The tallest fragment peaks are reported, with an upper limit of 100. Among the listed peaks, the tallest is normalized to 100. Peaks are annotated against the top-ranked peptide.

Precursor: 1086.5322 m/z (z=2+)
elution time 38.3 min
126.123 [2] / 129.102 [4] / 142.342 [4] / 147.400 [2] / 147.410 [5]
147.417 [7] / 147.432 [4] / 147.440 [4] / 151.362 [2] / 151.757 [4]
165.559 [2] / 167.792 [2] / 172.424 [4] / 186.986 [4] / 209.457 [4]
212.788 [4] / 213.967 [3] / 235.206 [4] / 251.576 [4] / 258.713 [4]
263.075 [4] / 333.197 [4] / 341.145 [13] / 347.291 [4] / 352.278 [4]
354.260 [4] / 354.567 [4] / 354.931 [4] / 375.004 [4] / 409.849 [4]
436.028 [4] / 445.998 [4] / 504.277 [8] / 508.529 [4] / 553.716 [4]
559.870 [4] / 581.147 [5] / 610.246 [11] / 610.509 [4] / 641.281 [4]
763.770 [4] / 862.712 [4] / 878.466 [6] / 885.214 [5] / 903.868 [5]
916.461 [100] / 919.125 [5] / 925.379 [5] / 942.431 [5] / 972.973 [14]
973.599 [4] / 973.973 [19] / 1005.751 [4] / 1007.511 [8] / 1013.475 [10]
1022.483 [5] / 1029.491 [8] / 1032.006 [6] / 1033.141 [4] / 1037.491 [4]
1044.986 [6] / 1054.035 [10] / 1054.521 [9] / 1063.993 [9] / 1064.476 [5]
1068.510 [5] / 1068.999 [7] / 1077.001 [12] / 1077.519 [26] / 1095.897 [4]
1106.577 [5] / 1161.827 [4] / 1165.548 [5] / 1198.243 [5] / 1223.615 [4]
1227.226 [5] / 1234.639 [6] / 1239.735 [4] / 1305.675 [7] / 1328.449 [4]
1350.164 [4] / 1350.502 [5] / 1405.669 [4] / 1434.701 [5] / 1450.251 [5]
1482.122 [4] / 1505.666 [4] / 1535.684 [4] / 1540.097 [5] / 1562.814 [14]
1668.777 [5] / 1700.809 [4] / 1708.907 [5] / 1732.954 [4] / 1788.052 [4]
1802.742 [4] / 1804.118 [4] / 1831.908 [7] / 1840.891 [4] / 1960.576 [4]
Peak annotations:
ion	m/z
y5	504.277
y8 +NFI	878.466
y9 +E	1007.511
y10 +V	1106.577
y11 +Q	1234.639
y12 +A	1305.675
y13 +E	1434.701
y14 +K	1562.814
y17 +PGD	1831.908
y17^2	916.461
y18^2 +D	973.973
b3 +PQD	341.145
b6 +PGD	610.246
b11	1165.548
b15	1668.777
b19^2	1013.475
y1-H2O	129.102
y19-NH3^2	1029.491
precursor-H2O^2	1077.519
Proposed peptide: PQDPGDKEAQVENFITANAK (99%)
Error: +0.2 ppm
Precursor neutral mass: 2171.050 Da
Stretches of unproven order: P1-Q2, P4-D6, N13-I15, T16-A19

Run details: Recorded for this sample: run type: standard. Precursors were fragmented using HCD. Material: synthetic peptides.